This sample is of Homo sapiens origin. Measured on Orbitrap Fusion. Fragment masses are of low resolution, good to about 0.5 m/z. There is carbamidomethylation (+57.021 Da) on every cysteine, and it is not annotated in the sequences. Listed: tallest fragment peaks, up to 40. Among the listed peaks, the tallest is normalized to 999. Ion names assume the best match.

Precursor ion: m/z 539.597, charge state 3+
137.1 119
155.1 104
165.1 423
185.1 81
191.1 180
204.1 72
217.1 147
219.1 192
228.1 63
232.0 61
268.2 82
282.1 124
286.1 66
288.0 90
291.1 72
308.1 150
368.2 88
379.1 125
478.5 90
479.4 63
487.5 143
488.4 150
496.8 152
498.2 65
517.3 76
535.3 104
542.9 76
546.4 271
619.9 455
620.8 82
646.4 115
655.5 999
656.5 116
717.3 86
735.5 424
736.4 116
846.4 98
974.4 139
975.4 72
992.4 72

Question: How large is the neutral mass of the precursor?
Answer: Neutral mass = 3 × (m/z − 1.00728) = 1615.769 Da.

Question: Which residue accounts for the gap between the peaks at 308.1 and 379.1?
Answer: The gap comes to 71.0. The residue that fits is alanine (A), residue mass 71.0.

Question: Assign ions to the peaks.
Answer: 185.1 y1; 282.1 y2; 535.3 y4; 268.2 y4 2+; 992.4 y8; 496.8 y8 2+; 546.4 y9 2+; 619.9 y10 2+; 655.5 y11 2+; 308.1 b2; 379.1 b3; 517.3 y4-H2O; 846.4 y7-H2O; 974.4 y8-H2O; 498.2 a4; 368.2 y6 2+ or b6-H2O 2+; 646.4 y11-H2O 2+ or y5-H2O; 717.3 b12 2+ or y6-H2O; 735.5 y12 2+ or y6

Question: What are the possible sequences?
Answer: FCAFVQEAESR(+10)PR(+10) [99%]

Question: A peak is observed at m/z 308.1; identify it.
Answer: The annotation at m/z 308.1 is b2, which stands for the first 2 residues (FC), charge 1+.

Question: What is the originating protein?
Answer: Rho guanine nucleotide exchange factor 1 (ARHGEF1, Q92888), residues 536 to 548.

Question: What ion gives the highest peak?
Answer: The peak at m/z 655.5 belongs to y11 2+, i.e. the last 11 residues (AFVQEAESRPR), charge 2+.

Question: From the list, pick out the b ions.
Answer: b2 and b3.